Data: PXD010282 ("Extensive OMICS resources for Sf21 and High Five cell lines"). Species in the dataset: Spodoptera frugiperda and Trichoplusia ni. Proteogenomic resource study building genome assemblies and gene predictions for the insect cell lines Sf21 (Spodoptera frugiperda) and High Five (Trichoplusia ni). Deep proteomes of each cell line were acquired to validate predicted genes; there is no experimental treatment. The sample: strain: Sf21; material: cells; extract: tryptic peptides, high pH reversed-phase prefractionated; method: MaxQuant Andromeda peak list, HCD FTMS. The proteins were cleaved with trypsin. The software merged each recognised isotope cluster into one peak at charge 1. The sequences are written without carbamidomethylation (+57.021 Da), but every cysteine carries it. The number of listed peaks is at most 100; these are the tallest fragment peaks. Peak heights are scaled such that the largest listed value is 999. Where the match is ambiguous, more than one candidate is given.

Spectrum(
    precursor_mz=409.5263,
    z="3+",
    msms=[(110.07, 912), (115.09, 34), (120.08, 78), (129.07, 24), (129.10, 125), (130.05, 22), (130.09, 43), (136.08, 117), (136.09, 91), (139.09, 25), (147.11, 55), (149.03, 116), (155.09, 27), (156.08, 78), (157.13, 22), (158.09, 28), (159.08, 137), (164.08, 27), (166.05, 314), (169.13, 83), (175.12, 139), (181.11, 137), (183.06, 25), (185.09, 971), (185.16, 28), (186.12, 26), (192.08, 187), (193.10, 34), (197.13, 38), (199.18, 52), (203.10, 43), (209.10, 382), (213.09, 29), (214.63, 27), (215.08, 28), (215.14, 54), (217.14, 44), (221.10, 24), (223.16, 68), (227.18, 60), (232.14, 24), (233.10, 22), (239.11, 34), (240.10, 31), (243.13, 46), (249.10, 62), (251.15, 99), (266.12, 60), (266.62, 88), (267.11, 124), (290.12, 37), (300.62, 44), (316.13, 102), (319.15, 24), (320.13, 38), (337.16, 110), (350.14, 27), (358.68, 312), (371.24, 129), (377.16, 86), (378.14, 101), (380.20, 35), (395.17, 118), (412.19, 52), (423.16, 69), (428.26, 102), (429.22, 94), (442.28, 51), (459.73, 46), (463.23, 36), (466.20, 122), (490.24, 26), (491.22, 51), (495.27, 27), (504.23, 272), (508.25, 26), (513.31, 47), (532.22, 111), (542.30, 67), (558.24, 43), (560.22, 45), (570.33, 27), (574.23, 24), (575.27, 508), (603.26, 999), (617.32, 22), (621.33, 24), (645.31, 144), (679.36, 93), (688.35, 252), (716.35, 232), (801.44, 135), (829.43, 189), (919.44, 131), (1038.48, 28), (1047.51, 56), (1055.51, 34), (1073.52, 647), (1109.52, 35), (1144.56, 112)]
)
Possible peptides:
1. AHQEHIIMTM(ox) - low, 60%
2. AHQEHIIM(ox)TM - low, 40%
Precursor neutral mass: 1225.557 Da
Interpreted peaks for the leading candidate: 110.07: imm. H; 166.05: y1; 181.11: a2; 203.10: y2-CH4SO; 209.10: b2; 319.15: b3-H2O; 320.13: b3-NH3; 337.16: b3; 358.68: b6++; 377.16: int. HQE-H2O; 395.17: int. HQE; 466.20: b4; 495.27: int. HIIM; 532.22: int. HQEH; 575.27: a5; 603.26: b5; 688.35: a6; 716.35: b6; 801.44: a7; 829.43: b7